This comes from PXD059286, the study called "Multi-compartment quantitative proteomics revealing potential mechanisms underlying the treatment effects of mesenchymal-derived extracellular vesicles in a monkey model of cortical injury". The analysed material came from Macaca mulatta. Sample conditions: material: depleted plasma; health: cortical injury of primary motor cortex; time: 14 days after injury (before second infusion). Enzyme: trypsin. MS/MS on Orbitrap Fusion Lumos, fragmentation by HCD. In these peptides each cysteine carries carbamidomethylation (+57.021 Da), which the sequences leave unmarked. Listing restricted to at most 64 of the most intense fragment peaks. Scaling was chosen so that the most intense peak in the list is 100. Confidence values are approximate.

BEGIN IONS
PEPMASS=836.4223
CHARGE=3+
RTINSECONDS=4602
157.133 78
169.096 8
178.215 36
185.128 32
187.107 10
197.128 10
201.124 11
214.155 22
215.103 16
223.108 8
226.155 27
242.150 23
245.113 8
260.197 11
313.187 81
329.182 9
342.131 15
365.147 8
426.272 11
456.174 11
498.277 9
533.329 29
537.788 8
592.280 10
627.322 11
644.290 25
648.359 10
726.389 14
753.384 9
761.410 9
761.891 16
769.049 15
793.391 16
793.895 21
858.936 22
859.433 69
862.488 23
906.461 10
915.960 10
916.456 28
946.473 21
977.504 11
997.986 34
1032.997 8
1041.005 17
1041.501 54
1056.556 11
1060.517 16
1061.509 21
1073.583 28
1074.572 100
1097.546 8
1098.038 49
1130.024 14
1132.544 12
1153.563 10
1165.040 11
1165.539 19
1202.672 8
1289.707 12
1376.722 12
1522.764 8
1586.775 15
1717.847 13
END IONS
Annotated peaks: 157.133 a2, 185.128 b2, 201.124 internal LS, 214.155 internal IQ-CO, 226.155 internal KP, 242.150 internal IQ, 260.197 y2, 313.187 b3, 329.182 internal QLS, 342.131 internal PDE, 365.147 internal SYN, 426.272 b4, 456.174 internal NPDE, 533.329 y5, 537.788 y10^2+, 644.290 internal PDESSK, 648.359 y6, 753.384 y14^2+, 859.433 y16^2+, 862.488 y8, 916.456 y17^2+, 977.504 y9, 997.986 y18^2+, 1032.997 y19-NH3^2+, 1041.501 y19^2+, 1056.556 y10-H2O, 1074.572 y10, 1098.038 y20^2+, 1153.563 y21-NH3^2+, 1202.672 y11, 1289.707 y12, 1376.722 y13, 1717.847 y16
Candidates, best first:
  AIQLSYNPDESSKPN(deam)TIDTATLK	firm, 99%
Theoretical neutral mass: 2506.2439 Da
Precursor mass error: +0.5 ppm
Cleavages seen: 16 of 22
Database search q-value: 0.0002
Observed mass: 2506.245 Da